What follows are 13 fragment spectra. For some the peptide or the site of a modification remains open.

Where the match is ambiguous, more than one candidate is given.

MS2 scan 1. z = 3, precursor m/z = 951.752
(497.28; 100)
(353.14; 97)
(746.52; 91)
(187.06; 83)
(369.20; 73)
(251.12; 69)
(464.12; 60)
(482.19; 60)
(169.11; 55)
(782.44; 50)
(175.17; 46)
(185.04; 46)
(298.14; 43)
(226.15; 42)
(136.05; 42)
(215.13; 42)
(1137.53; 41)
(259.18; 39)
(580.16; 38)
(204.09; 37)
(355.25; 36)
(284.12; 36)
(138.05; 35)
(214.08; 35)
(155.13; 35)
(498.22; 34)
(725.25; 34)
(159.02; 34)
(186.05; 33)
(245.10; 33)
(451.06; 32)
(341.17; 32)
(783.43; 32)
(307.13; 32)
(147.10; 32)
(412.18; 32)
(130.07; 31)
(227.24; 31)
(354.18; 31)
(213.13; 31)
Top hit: unassigned

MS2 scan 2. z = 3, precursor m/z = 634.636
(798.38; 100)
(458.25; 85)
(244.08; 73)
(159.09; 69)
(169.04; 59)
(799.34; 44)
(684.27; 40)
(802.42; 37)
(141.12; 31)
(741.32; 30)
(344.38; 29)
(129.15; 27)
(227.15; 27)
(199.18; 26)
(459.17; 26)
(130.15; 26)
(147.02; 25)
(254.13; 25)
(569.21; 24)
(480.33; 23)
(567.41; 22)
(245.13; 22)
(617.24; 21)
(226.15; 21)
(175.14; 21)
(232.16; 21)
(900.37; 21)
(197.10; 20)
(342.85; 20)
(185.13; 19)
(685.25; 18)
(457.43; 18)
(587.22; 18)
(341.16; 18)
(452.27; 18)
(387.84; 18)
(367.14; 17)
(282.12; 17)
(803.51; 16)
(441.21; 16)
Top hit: RPLLSS(+79.97)PSWGGPEPEGR
Conf.: 90%
Also possible: RPLLSSPS(+79.97)WGGPEPEGR (confidence 5%)
Marked peaks, assuming the first:
- y1 +R, 175.14
- y2 +G, 232.16
- y4 +PE, 458.25
- y5 +E, 587.22
- y6 +P, 684.27
- y6(2+), 342.85
- y7 +G, 741.32
- y8 +G, 798.38
- b2 +RP, 254.13
- b4 +LL, 480.33
- b5 +S, 567.41
- y4-NH3, 441.21
- a1, 129.15
- a2, 226.15
- b7-H3PO4(2+) or b3, 367.14
- immonium W, 159.09
- y4 isotope, 459.17
- y6 isotope, 685.25
- y8 isotope, 799.34

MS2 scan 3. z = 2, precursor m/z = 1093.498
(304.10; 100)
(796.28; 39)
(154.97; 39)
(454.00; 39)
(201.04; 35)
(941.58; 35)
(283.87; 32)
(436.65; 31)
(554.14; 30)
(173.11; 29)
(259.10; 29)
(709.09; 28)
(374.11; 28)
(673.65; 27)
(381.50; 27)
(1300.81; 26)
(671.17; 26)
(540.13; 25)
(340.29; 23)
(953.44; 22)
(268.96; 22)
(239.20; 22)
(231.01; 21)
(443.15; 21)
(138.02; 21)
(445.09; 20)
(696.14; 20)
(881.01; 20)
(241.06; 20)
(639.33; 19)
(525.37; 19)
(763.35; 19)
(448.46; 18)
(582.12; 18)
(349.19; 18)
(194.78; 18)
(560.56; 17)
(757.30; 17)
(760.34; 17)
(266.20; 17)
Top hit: no peptide assigned

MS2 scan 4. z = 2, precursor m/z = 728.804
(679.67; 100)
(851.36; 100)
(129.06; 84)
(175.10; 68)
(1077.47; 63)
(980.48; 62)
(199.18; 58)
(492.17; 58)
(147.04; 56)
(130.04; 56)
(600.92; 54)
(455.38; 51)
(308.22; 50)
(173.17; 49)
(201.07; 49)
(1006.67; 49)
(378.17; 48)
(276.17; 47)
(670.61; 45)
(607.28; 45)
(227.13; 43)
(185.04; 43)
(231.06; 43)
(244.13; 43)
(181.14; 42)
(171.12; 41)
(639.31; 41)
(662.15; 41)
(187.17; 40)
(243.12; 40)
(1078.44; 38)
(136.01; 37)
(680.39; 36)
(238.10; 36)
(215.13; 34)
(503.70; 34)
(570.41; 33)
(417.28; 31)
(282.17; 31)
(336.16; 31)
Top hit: TPT(+79.97)PEPFDSETR
Conf.: 70%
Also possible: T(+79.97)PTPEPFDSETR (confidence 30%)
Marked peaks, assuming the first:
- y1 +R, 175.10
- y2 +T, 276.17
- y4 +SE, 492.17
- y5 +D, 607.28
- y7 +PF, 851.36
- y8 +E, 980.48
- y9 +P, 1077.47
- b2 +TP, 199.18
- b3-H3PO4, 282.17
- a2, 171.12
- prec-H3PO4(2+), 679.67
- y9 isotope, 1078.44

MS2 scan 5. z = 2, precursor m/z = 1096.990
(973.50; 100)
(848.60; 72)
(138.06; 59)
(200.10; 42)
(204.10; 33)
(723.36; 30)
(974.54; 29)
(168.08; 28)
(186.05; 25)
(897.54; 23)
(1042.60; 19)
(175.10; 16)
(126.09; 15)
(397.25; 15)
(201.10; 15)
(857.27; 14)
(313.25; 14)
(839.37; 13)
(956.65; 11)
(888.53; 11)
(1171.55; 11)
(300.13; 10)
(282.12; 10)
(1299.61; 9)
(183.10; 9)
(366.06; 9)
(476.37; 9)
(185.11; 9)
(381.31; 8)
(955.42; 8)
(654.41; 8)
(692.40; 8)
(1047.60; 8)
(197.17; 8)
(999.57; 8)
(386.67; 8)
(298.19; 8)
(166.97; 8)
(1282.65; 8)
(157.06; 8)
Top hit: AQLSPPSDQES(+79.97)PPSSETSIR
Conf.: 95%
Also possible: nothing close
Marked peaks:
- y1 +R, 175.10
- y4 +TSI, 476.37
- y6 +SE, 692.40
- y9 +PPS, 973.50
- y16(2+), 897.54
- b2 +AQ, 200.10
- b3 +L, 313.25
- y1-H2O, 157.06
- y9-H2O, 955.42
- y10-H3PO4, 1042.60
- y11-H3PO4, 1171.55
- y16-H3PO4(2+), 848.60
- y16-H2O(2+), 888.53
- b2-NH3, 183.10
- y12-H3PO4 or b12-H2O, 1299.61
- y9 isotope, 974.54

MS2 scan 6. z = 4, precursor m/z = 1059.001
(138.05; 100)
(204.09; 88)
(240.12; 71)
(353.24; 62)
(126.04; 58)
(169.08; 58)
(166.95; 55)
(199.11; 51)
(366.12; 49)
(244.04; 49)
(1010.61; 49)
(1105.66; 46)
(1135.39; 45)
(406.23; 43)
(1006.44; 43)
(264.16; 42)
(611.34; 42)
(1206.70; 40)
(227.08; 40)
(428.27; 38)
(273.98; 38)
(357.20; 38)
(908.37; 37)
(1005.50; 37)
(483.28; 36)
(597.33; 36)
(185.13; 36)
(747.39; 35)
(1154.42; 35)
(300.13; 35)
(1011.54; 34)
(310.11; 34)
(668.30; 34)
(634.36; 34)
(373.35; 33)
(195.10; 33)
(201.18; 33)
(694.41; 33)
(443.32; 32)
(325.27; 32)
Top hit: unknown

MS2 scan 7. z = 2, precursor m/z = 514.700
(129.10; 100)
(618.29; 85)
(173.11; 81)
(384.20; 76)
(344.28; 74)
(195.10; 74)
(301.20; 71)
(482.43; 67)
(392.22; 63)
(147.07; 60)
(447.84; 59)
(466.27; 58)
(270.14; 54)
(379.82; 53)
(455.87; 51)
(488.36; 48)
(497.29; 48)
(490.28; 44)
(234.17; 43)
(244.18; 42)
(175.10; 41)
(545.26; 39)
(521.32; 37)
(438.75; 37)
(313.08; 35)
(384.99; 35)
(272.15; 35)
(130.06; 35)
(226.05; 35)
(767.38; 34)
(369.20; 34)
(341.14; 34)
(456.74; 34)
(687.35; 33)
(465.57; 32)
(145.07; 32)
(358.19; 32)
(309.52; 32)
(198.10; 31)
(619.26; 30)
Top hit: DGAS(+79.97)PEGTSK
Conf.: 99%
Also possible: nothing close
Marked peaks:
- y1 +K, 147.07
- y2 +S, 234.17
- y4 +GT, 392.22
- y5 +E, 521.32
- y6 +P, 618.29
- b2 +DG, 173.11
- b3 +A, 244.18
- y1-H2O, 129.10
- y7-H3PO4, 687.35
- b4-H3PO4, 313.08
- a2, 145.07
- prec-H3PO4(2+), 465.57
- y6 isotope, 619.26

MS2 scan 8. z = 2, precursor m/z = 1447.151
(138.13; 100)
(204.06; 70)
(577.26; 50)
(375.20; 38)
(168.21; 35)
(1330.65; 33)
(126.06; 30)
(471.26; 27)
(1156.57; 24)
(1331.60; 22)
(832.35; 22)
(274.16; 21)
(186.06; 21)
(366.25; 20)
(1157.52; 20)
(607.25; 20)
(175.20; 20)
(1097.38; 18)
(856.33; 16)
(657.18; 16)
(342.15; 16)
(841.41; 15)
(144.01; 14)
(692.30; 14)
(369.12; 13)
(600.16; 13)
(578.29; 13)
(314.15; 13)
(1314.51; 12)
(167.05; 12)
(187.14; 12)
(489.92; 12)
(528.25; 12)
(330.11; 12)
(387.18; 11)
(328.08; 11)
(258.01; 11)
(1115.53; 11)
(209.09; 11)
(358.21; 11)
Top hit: no peptide assigned

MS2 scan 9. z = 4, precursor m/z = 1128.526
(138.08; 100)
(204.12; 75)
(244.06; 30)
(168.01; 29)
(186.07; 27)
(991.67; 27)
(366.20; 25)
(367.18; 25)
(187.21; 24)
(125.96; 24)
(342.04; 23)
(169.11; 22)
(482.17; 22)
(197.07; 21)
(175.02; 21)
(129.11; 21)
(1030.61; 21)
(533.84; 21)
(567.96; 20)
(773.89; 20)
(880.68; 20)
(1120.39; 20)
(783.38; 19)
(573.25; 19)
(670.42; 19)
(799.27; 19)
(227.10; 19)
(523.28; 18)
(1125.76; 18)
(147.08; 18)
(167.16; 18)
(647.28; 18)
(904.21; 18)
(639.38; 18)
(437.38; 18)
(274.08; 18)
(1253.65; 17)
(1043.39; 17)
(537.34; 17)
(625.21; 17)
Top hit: unidentified

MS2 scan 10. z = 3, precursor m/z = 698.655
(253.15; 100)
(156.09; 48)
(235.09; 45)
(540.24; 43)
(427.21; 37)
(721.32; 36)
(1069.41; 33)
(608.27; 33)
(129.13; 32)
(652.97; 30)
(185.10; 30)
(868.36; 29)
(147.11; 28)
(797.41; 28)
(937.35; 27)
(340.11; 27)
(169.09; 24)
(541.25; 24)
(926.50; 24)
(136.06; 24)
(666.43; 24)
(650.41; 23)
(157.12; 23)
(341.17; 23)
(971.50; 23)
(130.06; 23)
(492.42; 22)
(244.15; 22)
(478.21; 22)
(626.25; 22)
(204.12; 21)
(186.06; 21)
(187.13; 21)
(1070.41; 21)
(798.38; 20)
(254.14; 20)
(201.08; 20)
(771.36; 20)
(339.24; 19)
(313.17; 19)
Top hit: unidentified

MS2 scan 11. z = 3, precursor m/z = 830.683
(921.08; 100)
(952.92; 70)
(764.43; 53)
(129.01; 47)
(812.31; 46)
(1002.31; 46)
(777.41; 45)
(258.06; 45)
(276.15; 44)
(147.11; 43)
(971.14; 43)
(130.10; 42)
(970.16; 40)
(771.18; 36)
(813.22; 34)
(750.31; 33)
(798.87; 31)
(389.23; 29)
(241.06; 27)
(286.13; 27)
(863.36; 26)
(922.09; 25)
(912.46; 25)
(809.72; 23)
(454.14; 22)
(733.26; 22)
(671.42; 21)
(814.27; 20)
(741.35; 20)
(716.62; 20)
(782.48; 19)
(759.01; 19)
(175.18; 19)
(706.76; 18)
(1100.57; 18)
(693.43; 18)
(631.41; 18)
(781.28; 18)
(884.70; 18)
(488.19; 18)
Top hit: RES(+79.97)VVSGDDRAEEDM(+15.99)DDVLEK
Conf.: 80%
Also possible: RESVVS(+79.97)GDDRAEEDM(+15.99)DDVLEK (confidence 15%)
Marked peaks, assuming the first:
- y1 +K, 147.11
- y2 +E, 276.15
- y3 +L, 389.23
- y4 +V, 488.19
- y17(2+), 970.16
- b2 +RE, 286.13
- b4-H3PO4, 454.14
- b7-H2O, 777.41
- b8-H3PO4, 812.31
- b13-H3PO4(2+), 706.76
- b14-H3PO4(2+), 764.43
- b17-H3PO4(2+), 952.92
- a2, 258.06
- a1 or y1-H2O, 129.01
- b17(2+) or b18-H3PO4(2+), 1002.31

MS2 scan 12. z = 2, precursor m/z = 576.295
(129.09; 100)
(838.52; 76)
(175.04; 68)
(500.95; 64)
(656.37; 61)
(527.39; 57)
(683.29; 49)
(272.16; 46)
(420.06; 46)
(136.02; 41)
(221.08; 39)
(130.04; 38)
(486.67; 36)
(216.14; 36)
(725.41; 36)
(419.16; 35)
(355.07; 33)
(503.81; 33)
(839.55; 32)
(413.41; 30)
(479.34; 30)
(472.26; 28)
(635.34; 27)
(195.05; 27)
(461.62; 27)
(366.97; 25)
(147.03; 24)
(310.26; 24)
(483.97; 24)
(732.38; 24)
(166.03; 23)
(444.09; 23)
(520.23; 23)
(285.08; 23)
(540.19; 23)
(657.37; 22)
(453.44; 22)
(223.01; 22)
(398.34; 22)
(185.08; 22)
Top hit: unassigned

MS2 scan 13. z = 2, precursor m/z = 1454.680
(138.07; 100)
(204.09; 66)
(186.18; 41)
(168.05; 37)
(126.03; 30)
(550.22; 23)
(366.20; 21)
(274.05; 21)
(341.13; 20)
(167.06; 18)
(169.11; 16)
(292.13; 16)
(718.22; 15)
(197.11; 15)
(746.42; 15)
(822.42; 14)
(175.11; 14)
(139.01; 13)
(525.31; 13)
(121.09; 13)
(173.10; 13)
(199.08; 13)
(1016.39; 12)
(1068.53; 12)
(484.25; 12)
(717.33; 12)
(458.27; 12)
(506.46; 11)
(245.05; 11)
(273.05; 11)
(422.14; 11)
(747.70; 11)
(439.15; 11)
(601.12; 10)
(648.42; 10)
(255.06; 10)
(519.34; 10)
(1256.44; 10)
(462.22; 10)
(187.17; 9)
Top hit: no confident match

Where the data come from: Organism of origin: Mus musculus. Spectra from Orbitrap Fusion Lumos. Fragment tolerance: 0.5 m/z.